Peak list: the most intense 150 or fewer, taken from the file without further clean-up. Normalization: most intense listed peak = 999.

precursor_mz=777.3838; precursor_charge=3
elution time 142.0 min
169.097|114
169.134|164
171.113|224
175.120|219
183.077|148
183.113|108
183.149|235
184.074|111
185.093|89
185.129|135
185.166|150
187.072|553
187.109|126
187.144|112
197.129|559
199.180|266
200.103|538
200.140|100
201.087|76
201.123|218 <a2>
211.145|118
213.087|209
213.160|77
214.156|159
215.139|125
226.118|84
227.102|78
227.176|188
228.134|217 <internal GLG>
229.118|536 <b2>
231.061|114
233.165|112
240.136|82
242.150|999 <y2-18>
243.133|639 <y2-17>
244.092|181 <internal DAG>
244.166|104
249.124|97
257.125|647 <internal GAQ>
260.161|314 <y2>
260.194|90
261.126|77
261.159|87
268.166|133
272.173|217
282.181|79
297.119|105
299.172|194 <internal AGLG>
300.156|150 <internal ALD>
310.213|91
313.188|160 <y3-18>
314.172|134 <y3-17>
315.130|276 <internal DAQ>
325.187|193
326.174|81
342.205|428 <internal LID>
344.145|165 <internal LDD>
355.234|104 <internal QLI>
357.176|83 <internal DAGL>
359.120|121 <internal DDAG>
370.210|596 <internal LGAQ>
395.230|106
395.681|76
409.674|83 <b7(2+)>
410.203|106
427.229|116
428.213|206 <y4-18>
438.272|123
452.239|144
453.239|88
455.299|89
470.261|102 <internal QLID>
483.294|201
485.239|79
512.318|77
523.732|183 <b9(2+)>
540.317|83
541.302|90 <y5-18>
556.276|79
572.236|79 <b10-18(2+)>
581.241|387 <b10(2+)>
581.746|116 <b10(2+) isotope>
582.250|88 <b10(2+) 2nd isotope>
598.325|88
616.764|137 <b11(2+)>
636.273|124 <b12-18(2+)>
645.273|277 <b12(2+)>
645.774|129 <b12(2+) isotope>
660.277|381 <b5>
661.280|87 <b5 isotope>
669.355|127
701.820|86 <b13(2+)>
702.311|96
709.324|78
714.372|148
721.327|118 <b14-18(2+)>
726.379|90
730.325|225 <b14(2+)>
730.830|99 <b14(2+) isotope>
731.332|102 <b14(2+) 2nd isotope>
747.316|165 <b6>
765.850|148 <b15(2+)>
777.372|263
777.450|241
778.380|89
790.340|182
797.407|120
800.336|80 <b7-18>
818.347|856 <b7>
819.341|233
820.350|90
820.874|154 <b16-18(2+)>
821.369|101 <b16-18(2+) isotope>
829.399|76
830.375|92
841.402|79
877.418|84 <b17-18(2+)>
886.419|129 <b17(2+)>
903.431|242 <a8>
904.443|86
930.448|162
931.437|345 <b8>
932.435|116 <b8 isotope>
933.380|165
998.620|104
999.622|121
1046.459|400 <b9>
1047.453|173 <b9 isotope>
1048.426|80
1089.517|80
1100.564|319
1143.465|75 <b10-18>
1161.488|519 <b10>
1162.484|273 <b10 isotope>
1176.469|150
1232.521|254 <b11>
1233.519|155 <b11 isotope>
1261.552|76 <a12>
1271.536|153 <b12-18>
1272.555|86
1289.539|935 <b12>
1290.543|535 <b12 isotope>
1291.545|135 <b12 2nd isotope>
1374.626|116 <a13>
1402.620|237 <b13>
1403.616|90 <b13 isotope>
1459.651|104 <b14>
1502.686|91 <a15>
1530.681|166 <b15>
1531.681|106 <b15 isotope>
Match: IDRC[+57.0215]DSALDDAGLGAQLIDAQI (0.99)
Modified residues: carbamidomethylation on C4 | Elemental formula: C96H160N28O37S | Calculated monoisotopic mass: 2329.1220 Da | Error: +3.3 ppm | Share of listed intensity explained: 59% | Bonds covered: 14 of 21 | Protein match: CSD domain-containing protein (cey-3, P91398) | Observed mass: 2329.130 Da | Residues whose order the peaks leave open: I1-D2, R3-D5, Q16-L17, I18-A20, Q21-I22

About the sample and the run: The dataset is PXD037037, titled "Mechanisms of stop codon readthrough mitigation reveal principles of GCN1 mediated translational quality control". Species in the dataset: Caenorhabditis elegans and Homo sapiens. Peptides were produced with trypsin as the protease. Instrument and fragmentation method: Q Exactive HF, HCD.